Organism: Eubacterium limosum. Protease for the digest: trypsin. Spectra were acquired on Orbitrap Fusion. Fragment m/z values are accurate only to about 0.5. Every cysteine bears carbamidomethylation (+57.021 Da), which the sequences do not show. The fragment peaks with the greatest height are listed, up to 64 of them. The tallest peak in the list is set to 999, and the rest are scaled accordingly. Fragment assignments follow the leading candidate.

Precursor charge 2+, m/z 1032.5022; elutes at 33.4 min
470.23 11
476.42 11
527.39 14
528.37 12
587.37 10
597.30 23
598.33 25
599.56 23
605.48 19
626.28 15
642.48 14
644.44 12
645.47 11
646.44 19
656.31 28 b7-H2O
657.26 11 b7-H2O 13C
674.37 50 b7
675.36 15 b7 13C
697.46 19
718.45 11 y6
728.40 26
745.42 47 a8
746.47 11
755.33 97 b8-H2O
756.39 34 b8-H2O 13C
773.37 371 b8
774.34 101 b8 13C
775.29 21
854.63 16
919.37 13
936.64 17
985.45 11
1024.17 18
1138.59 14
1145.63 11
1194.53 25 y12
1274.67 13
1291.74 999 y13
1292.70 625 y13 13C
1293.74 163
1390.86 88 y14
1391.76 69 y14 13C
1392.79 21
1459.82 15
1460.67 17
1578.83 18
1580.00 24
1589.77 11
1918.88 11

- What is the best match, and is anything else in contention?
  AGVEEGMVPGGGSAFIETLDK - high, 99%

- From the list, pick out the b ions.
  b7 and b8.

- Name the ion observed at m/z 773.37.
  Ion b8 is the peak at m/z 773.37: the first 8 residues (AGVEEGMV), charge 1+.

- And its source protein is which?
  Chaperonin GroEL (groEL, A0AAC9W3R0), residues 403 to 423 (not unique: other genes encoding it, 1).

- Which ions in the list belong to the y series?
  y6, y12, y13 and y14.